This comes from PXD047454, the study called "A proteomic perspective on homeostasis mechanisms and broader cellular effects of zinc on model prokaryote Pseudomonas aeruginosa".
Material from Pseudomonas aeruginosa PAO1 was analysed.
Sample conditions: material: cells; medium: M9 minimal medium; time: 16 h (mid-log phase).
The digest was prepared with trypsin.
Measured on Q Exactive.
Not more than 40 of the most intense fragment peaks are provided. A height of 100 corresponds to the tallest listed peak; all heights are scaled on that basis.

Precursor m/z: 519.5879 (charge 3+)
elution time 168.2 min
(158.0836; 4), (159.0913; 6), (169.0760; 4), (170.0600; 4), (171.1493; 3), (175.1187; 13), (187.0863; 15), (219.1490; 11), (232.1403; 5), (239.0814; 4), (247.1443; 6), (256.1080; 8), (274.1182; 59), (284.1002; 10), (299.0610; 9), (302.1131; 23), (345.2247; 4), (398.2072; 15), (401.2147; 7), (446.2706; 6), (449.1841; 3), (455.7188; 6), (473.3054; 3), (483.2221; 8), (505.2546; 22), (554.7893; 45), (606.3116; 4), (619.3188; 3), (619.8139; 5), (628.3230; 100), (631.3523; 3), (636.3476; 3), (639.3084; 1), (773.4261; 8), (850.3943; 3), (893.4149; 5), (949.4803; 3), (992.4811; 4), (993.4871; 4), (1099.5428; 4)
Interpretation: DWFVVDAAGQTLGR, carrying a sodium ion in place of a proton (+21.982 Da) at an undetermined site [0.90]
Taxon: Pseudomonas aeruginosa
Neutral mass: 1555.742 Da
Fragment ions: {"immonium W": 159.09, "y1": 175.12, "internal FV-CO": 219.15, "y2": 232.14, "internal FV": 247.14, "a2": 274.12, "b2-H2O": 284.10, "b2": 302.11, "y3": 345.22, "y4": 446.27, "b3": 449.18, "y9 2+": 455.72, "internal FVVD[+21.9819]": 483.22, "y10 2+": 505.25, "y11 2+": 554.79, "y12-H2O 2+": 619.32, "y12-NH3 2+": 619.81, "y12 2+": 628.32, "y6": 631.35, "y8": 773.43, "y9-NH3": 893.41, "y10-NH3": 992.48, "y10-NH3 iso1": 993.49}